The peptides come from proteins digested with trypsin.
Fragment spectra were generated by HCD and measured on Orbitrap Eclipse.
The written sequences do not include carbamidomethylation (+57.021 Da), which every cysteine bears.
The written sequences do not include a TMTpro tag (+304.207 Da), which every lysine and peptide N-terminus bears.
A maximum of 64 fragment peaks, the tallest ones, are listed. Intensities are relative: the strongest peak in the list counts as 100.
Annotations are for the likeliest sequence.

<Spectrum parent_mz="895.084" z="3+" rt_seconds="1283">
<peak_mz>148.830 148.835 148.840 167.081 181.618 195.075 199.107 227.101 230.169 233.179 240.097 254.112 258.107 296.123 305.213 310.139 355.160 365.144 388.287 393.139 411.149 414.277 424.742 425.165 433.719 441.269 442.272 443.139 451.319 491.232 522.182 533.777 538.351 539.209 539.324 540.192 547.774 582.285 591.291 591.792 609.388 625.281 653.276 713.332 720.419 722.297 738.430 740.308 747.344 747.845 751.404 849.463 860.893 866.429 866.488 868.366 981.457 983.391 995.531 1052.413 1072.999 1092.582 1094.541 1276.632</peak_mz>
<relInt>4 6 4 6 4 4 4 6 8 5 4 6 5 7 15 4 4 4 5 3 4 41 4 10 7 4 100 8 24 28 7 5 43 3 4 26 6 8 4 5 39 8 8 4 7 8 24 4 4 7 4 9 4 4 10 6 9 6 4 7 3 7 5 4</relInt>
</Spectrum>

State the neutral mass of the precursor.
2682.230 Da, i.e. (m/z − 1.00728) × 3.

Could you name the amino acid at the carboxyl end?
Lysine [K].

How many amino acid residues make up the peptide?
The peptide has 18 residues.

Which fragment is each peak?
ion	m/z
y1	451.32
y2	538.35
y3	609.39
y4	738.43
y5	866.49
y6	995.53
y7	1092.58
b1	442.27
b2	539.32
b4	751.40
b5	866.43
b5++	433.72
b6	981.46
b6++	491.23
b7	1094.54
b7++	547.77
b8++	591.29
y4-H2O	720.42
y5-NH3	849.46
y5-H2O++	424.74
y9-H3PO4	1276.63
b8-H2O++	582.29
b11-H3PO4++	747.34
a1	414.28
internal PE-CO	199.11
internal PE	227.10
internal EQ-H2O	240.10
internal EQ	258.11
internal PPD	310.14
internal PEQ	355.16
internal PPDD	425.17
internal PDDD	443.14
internal PPDDD	540.19
internal PPDDDL	653.28
whole tag	305.21
b8++ M+1	591.79
b11-H3PO4++ M+1	747.85

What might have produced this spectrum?
HPPDDDLSQDS[Phospho]PEQEASK
Certainty: fairly confident, 90%
Next best: HPPDDDLS[Phospho]QDSPEQEASK (doubtful, 10%)
Positional isomers that this scan does not fully resolve.

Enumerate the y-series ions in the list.
y1, y2, y3, y4, y5, y6 and y7.

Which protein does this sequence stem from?
Forkhead box protein J2 (FOXJ2, Q9P0K8), residues 154 to 171.

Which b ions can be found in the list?
b1, b2, b4, b5, b6, b7 and b8.

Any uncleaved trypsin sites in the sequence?
There are none.